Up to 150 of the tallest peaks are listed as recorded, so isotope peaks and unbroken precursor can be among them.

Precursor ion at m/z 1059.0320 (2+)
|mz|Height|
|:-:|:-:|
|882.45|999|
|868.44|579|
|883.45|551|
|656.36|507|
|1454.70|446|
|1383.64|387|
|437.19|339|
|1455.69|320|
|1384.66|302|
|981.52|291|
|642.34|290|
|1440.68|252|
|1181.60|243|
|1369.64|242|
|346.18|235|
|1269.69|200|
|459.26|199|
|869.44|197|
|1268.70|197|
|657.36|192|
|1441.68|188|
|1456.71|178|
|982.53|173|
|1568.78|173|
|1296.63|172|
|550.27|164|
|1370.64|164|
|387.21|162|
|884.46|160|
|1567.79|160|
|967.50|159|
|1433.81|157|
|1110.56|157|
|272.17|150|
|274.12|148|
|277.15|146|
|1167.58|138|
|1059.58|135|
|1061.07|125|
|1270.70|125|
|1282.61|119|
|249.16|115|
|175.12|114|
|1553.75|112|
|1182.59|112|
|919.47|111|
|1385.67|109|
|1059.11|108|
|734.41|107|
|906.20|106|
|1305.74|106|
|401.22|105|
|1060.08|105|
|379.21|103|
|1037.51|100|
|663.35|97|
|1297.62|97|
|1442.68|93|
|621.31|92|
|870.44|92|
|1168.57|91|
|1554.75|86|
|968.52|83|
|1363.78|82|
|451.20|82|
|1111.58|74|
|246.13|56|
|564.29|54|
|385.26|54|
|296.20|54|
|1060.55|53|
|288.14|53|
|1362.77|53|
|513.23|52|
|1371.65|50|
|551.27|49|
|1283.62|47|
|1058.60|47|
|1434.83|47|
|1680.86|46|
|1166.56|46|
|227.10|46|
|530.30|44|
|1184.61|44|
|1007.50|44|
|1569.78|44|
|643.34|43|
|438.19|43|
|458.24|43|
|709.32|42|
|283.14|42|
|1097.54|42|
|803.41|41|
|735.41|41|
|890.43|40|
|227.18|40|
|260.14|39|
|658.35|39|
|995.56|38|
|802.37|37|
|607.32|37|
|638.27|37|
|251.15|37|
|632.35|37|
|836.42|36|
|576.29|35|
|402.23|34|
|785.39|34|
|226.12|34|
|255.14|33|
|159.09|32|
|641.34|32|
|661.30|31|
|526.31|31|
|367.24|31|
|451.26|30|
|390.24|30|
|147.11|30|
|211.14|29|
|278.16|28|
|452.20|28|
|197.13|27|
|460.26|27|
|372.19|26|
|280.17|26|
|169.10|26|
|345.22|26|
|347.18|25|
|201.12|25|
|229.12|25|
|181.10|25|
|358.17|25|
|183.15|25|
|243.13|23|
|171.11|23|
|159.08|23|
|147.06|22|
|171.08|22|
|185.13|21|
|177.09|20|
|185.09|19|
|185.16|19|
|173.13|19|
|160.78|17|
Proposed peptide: YLC(cam)LLASDAEVPEPC(pam)LPR, more likely than not, 75%
Assigned peaks:
159.08,int(AS)
175.12,y1
183.15,int(LP-CO)
185.13,int(LA)
197.13,int(VP)
201.12,int(EV-CO)
211.14,int(LP)
227.10,int(PE)
227.18,int(LL)
229.12,int(EV)
246.13,int(LC(cam)-CO)
249.16,a2
255.14,y2-NH3
260.14,int(C(pam)L-CO)
272.17,y2
274.12,int(LC(cam))
277.15,b2
278.16,b2 isotope
288.14,int(C(pam)L)
385.26,y3
387.21,int(LC(cam)L)
437.19,b3
438.19,b3 isotope
458.24,int(C(cam)LLA)
550.27,b4
551.27,b4 isotope
656.36,y5
657.36,y5 isotope
663.35,b5
785.39,y6
803.41,b7-H2O
882.45,y7
883.45,y7 isotope
884.46,y7 2nd isotope
981.52,y8
1007.50,b9
1110.56,y9
1181.60,y10
1182.59,y10 isotope
1296.63,y11
1297.62,y11 isotope
1383.64,y12
1454.70,y13
1455.69,y13 isotope
1456.71,y13 2nd isotope
1567.79,y14
1680.86,y15

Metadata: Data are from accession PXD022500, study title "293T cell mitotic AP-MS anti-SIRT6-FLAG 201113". Sample source (organism): Homo sapiens. The study asks how SIRT6 and the anaphase-promoting complex (APC/C) regulate each other during mitosis. HEK293T cells stably expressing FLAG-tagged SIRT6 or an empty vector were arrested in mitosis with paclitaxel, and anti-FLAG immunoprecipitates were analysed by affinity purification mass spectrometry to find SIRT6 interaction partners. Cleaved with trypsin. The instrument was Q Exactive HF, and the fragmentation method was HCD.